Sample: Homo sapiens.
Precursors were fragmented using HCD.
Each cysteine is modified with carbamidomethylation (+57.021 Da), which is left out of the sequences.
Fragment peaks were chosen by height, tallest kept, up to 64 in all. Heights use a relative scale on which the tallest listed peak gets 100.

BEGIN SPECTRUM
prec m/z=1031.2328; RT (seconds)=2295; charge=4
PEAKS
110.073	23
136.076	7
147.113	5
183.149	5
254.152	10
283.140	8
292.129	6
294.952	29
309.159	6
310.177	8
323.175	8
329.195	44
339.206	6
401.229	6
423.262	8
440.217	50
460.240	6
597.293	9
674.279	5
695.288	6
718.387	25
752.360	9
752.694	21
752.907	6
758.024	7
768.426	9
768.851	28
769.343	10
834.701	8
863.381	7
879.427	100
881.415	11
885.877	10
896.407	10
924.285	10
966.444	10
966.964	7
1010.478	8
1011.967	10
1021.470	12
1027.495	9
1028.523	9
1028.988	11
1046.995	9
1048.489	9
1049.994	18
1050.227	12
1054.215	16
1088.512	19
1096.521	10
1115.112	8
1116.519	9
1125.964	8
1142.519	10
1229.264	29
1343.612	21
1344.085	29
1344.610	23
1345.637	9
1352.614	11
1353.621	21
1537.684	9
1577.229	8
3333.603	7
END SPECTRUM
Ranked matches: {"[Gln->pyro-Glu]-QPPPYPLMHHQMPPPHPPQPGQIPGPGSMMPGQHMPGR": "tentative"}
Fragment ions: 329.195 [y3 +PGR], 460.240 [y4 +M], 597.293 [y5 +H], 879.427 [y8 +PGQ], 440.217 [y8++], 1010.478 [y9 +M], 768.851 [y15++], 966.444 [y19++], 1537.684 [b13], 769.343 [b13++], 1021.470 [y20-H2O++], 283.140 [int QPG], 309.159 [int PGPG], 323.175 [int PPQ], 339.206 [int QIP], 110.073 [imm. H], 136.076 [imm. Y]